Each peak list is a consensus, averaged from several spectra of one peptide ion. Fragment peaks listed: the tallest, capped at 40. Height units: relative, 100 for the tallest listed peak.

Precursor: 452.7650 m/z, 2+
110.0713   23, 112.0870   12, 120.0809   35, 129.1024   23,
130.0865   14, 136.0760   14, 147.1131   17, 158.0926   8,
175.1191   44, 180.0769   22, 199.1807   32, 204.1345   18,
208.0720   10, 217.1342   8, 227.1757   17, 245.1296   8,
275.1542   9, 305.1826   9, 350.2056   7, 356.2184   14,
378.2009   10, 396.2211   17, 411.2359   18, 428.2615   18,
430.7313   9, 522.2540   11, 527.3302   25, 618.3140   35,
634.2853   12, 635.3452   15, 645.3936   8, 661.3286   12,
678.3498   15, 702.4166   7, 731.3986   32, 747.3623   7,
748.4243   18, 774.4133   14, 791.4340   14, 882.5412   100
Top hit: ILEVPVGR with a sodium ion in place of a proton (+21.982 Da); the site is not settled (firm)
Protein's organism: Escherichia coli
Fragment assignments: {"112.09": "imm R-NH3", "158.09": "y(1)-NH3", "175.12": "y(1)", "199.18": "a(2)", "227.18": "b(2)", "350.21": "a(3)", "378.20": "b(3)", "396.22": "y(7)++", "411.24": "y(4)-NH3", "428.26": "y(4)", "527.33": "y(5)", "661.33": "y(6)-NH3", "678.35": "y(6)", "774.41": "y(7)-NH3", "791.43": "y(7)"}

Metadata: Sampled organism(s): Escherichia coli. Fragmentation type: HCD.